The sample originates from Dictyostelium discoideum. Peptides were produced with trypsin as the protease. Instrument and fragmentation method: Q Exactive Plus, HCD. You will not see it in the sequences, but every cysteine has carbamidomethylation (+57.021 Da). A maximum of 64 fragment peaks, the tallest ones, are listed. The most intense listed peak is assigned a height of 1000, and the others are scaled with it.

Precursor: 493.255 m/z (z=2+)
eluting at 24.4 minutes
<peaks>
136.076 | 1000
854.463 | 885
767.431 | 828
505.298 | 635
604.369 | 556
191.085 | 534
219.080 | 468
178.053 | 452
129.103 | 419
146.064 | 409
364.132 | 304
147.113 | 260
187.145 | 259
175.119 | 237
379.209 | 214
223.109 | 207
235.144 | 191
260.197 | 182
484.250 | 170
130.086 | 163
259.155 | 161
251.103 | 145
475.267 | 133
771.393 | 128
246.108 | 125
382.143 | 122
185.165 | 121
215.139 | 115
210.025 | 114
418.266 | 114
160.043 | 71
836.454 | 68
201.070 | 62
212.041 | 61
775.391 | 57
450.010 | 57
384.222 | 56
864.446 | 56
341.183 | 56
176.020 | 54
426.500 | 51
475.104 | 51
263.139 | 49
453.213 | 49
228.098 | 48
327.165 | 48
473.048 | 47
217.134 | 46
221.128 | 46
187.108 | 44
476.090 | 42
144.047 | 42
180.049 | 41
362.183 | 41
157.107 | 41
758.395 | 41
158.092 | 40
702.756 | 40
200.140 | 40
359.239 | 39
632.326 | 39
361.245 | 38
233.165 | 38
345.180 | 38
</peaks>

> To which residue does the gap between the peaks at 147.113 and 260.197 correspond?
The spacing comes out at 113.084. That corresponds to leucine or isoleucine (L/I), residue mass 113.084.

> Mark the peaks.
* 147.113 = y(1) +K
* 260.197 = y(2) +I
* 361.245 = y(3) +T
* 418.266 = y(4) +G
* 505.298 = y(5) +S
* 604.369 = y(6) +V
* 767.431 = y(7) +Y
* 384.222 = y(7)++
* 854.463 = y(8) +S
* 219.080 = b(2) +MS
* 382.143 = b(3) +Y
* 129.103 = y(1)-H2O
* 130.086 = y(1)-NH3
* 836.454 = y(8)-H2O
* 201.070 = b(2)-H2O
* 364.132 = b(3)-H2O
* 191.085 = a(2)
* 484.250 = parent-H2O++
* 187.108 = int VS
* 187.145 = int TI-CO
* 215.139 = int TI
* 223.109 = int SY-CO
* 228.098 = int SGT-H2O
* 235.144 = int YV-CO
* 246.108 = int SGT
* 251.103 = int SY
* 263.139 = int YV
* 136.076 = Imm-Y

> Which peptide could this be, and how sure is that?
#1 MSYVSGTIK, probability 0.99

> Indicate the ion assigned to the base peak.
At m/z 136.076 the ion is Imm-Y, which denotes the immonium ion of tyrosine.